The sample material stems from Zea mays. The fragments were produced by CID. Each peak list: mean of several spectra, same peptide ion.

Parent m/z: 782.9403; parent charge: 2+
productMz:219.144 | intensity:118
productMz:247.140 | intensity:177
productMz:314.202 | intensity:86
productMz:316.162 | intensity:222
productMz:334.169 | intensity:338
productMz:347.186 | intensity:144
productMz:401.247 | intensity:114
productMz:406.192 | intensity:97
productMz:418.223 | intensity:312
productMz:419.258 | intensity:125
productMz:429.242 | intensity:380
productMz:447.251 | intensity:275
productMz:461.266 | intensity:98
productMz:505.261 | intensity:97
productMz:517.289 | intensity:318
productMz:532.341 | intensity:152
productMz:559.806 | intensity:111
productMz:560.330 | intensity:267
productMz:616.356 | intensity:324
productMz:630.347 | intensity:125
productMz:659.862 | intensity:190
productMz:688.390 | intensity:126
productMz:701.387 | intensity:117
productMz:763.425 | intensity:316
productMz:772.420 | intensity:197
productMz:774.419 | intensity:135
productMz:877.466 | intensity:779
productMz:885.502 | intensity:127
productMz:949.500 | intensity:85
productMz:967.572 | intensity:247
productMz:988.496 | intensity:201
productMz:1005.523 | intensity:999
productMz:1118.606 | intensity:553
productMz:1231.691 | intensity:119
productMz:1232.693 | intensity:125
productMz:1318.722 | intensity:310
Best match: FVSLLQNFVVAAEK
Probability correct: 99%
Other contenders: -
Chemical formula: C74H117N17O20
Residues whose order the peaks leave open: F1-V2, A12-K14
Fragment matches:
a2+: 219.144
b2+: 247.140
internal SLL: 314.202
b3-H2O+: 316.162
b3+: 334.169
y3+: 347.186
y4+: 418.223
a4+: 419.258
b4-H2O+: 429.242
b4+: 447.251
y5+: 517.289
a5+: 532.341
y10++: 559.806
b5+: 560.330
y6+: 616.356
y12++: 659.862
b6+: 688.390
y7+: 763.425
precursor-NH3++: 774.419
y8+: 877.466
b8+: 949.500
y9-NH3+: 988.496
y9+: 1005.523
y10+: 1118.606
y11+: 1231.691
y11+ isotope: 1232.693
y12+: 1318.722